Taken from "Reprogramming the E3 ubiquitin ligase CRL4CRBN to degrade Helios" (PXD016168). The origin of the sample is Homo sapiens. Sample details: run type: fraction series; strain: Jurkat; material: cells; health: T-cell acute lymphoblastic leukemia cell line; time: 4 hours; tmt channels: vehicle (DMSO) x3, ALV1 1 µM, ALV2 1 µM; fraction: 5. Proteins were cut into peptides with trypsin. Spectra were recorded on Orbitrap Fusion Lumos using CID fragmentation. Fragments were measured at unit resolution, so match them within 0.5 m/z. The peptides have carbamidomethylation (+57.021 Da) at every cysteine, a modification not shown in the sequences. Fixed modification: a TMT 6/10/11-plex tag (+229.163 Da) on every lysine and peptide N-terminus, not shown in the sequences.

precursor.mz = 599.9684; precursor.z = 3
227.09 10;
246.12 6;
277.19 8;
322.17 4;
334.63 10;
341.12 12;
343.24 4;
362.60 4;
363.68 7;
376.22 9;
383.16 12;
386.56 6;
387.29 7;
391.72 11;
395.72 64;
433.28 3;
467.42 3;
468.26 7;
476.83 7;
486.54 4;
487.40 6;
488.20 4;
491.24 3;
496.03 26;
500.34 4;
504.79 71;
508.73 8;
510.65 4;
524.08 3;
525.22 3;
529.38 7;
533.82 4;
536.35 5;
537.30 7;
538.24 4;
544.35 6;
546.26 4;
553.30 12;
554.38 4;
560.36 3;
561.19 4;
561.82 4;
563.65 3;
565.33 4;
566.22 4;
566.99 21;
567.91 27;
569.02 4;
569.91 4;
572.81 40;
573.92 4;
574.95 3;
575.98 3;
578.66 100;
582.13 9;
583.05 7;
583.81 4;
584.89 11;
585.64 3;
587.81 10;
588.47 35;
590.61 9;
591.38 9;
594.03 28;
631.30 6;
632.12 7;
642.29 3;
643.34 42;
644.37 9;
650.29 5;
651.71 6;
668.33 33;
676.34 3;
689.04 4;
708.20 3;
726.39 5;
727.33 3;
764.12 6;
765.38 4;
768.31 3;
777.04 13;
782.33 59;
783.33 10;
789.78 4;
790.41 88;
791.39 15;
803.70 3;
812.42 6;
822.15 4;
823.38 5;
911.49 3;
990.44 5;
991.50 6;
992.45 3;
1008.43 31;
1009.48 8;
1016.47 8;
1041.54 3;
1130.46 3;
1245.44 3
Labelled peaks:
| m/z | ion |
|---|---|
| 246.12 | y2 |
| 334.63 | y6++ |
| 343.24 | b1 |
| 383.16 | y3 |
| 391.72 | y7++ |
| 395.72 | b4++ |
| 504.79 | y9++ |
| 508.73 | b6++ |
| 529.38 | b2 |
| 553.30 | y5 |
| 554.38 | y5 iso1 |
| 578.66 | y10++ |
| 594.03 | parent-H2O+++ |
| 643.34 | b3 |
| 644.37 | b3 iso1 |
| 668.33 | y6 |
| 777.04 | b11++ |
| 782.33 | y7 |
| 783.33 | y7 iso1 |
| 790.41 | b4 |
| 791.39 | b4 iso1 |
| 812.42 | b12++ |
| 911.49 | y8 |
| 1008.43 | y9 |
| 1009.48 | y9 iso1 |
| 1016.47 | b6 |
| 1130.46 | b7 |
| 1245.44 | b8 |
Match: LWNM(ox)PENN(deam)GLHAR (almost certain)
Elemental formula: C75[13C]4H121N22[15N]O23S
Monoisotopic mass: 1796.8831 Da
Precursor mass error: +0.2 ppm
Explained intensity: 58%
Bond coverage: 11 of 12
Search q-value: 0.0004
Protein match: Lariat debranching enzyme (DBR1, Q9UK59)
Protein's organism: Homo sapiens
Measured neutral mass: 1796.883 Da
Stretches of unproven order: G9-L10